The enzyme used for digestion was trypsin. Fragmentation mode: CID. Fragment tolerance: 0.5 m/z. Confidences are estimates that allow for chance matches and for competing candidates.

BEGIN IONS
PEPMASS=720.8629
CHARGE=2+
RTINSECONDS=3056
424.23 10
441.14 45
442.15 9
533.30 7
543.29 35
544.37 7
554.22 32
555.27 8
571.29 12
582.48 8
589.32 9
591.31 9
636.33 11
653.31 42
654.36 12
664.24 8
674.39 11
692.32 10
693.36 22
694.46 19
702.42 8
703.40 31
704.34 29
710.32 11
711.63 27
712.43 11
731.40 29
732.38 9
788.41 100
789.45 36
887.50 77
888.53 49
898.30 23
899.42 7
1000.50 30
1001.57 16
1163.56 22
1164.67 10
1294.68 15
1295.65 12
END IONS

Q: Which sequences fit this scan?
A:
1. NYYIVGGMPEAVK, 0.99

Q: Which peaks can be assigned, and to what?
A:
- y5+, 543.29
- y6+, 674.39
- y7+, 731.40
- y8+, 788.41
- y9+, 887.50
- y10+, 1000.50
- y11+, 1163.56
- y11++, 582.48
- y12++, 664.24
- b3+, 441.14
- b4+, 554.22
- b5+, 653.31
- b6+, 710.32
- b8+, 898.30
- b12+, 1294.68
- b3-NH3+, 424.23
- b5-NH3+, 636.33
- b6-H2O+, 692.32
- b6-NH3+, 693.36
- b3+ 13C, 442.15
- y5+ 13C, 544.37
- b4+ 13C, 555.27
- b5+ 13C, 654.36
- y7+ 13C, 732.38
- y8+ 13C, 789.45
- y9+ 13C, 888.53
- b8+ 13C, 899.42
- y10+ 13C, 1001.57
- y11+ 13C, 1164.67
- b12+ 13C, 1295.65